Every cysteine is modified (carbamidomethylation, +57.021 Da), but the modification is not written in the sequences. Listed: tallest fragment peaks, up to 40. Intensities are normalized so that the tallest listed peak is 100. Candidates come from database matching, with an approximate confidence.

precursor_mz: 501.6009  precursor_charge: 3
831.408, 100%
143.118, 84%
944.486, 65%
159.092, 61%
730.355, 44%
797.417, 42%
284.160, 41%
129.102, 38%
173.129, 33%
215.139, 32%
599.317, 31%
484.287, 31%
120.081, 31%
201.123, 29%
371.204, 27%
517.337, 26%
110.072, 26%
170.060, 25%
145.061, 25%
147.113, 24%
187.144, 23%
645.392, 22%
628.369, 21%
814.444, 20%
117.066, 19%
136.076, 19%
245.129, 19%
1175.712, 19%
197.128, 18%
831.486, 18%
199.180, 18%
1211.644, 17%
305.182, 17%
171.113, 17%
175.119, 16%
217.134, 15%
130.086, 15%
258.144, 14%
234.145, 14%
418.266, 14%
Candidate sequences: {"SGLTSIITMDLHSK": 0.99}
Formula: C64H111N17O22S
Precursor mass error: -0.1 ppm
Matched intensity: 40%
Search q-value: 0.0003
Peak identities: 110.072 [imm H], 117.066 [a2], 129.102 [y1-18], 130.086 [y1-17], 145.061 [b2], 147.113 [y1], 234.145 [y2], 258.144 [b3], 371.204 [y3], 484.287 [y4], 599.317 [y5], 730.355 [y6], 831.408 [y7], 944.486 [y8]

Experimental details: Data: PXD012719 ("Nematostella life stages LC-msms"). Sample from Nematostella vectensis. Proteolysis: trypsin. Instrument used: Q Exactive. Fragments with a clear isotope pattern were recalculated as singly charged ions.